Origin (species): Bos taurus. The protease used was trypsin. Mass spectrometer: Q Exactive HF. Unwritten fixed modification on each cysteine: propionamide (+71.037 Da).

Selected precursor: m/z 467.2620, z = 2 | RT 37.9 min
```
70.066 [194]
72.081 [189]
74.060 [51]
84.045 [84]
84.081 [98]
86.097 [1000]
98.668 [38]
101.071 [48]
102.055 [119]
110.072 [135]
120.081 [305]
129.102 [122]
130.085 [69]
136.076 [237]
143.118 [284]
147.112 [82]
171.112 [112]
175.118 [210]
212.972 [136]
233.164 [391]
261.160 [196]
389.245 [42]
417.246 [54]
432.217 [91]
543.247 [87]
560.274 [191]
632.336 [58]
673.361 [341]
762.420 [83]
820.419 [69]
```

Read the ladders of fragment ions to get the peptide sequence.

For precursor m/z 467.2620 and charge 2+: neutral mass 932.509 Da.

y series from the C-terminal end, starting value H2O + H+ (19.018):
y1 175.118: +156.100 = R
y3 432.217: +257.099 = maybe A + W, or E + Q; order not shown
y4 560.274: +128.057 = Q
y5 673.361: +113.087 = L/I
y6 820.419: +147.058 = F
MH+ minus the last y ion: 113.10 = L/I

These singly charged ions give only part of the sequence: LFLQ<gap 257.099>R. Read L as L or I.

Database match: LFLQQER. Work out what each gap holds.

257.099 Da is QE, whose residues add up to 257.101.
Whole peptide: calculated 932.508 Da, measured 932.509.

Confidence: firm
Annotation:
86.097: imm L/I
233.164: a2
673.361: y5
120.081: imm F
175.118: y1
261.160: b2
560.274: y4
102.055: imm E
432.217: y3
543.247: y4-NH3
84.045: imm E-H2O
820.419: y6
101.071: imm Q